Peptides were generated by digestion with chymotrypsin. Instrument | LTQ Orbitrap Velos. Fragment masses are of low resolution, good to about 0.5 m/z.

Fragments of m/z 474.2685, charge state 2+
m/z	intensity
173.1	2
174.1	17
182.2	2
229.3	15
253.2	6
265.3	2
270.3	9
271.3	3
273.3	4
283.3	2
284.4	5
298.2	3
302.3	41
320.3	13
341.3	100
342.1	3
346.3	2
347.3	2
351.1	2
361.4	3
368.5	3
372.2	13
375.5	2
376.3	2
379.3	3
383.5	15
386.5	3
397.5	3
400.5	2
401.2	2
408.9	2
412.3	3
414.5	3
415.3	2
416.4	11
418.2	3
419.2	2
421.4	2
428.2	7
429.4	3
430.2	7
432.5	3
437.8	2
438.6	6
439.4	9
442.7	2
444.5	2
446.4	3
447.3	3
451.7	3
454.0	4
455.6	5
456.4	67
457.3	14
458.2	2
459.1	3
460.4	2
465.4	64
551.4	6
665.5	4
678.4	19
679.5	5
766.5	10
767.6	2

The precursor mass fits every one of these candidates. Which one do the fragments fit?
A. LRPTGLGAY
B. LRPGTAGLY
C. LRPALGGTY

The answer is C, LRPALGGTY. Matched fragment ions of the b and y series: 6 for A, 5 for B and 10 for C.

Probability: 0.99
Fragment assignments:
y1+: 182.2
b2-NH3+: 253.2
b2+: 270.3
y2+: 283.3
b4-NH3+: 421.4
precursor-H2O++: 465.4
b5+: 551.4
b7+: 665.5
y7+: 678.4
y7+ iso1: 679.5
b8+: 766.5
b8+ iso1: 767.6